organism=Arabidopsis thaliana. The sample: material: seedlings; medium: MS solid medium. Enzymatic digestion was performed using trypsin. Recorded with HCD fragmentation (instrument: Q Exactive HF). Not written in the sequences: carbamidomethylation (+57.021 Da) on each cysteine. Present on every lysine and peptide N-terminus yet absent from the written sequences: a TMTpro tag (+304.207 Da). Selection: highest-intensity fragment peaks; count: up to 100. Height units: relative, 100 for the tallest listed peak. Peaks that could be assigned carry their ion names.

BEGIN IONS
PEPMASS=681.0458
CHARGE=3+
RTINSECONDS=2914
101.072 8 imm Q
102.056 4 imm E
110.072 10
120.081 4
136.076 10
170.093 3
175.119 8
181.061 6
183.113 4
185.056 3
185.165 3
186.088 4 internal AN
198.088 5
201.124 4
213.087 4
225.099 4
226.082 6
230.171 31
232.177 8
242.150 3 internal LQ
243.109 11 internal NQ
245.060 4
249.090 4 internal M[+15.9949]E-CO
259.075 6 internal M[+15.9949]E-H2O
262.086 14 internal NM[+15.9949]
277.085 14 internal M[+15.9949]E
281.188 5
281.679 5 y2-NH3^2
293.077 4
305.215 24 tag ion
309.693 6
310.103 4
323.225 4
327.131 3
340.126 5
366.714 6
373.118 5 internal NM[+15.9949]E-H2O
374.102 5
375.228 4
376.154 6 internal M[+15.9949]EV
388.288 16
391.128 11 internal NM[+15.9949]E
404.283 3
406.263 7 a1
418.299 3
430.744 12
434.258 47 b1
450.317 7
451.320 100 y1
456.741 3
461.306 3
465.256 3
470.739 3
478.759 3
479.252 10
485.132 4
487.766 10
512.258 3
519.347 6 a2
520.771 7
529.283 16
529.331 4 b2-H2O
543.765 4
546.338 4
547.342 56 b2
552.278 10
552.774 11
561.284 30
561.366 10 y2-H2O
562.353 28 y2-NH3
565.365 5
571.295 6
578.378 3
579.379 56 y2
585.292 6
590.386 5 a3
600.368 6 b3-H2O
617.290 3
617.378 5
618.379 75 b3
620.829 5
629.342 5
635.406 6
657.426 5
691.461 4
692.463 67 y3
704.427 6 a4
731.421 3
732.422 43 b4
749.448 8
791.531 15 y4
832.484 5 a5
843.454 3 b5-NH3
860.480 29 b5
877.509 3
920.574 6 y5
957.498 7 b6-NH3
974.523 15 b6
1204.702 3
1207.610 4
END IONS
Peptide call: ELANQNM[+15.9949]EVLQK
P(correct): 99%
PTMs: oxidation on M7 | Elemental formula: C75[13C]14H151N19[15N]4O28S | Precursor mass error: -0.7 ppm | Intensity explained: 64% | Cleavages seen: 11 of 11 | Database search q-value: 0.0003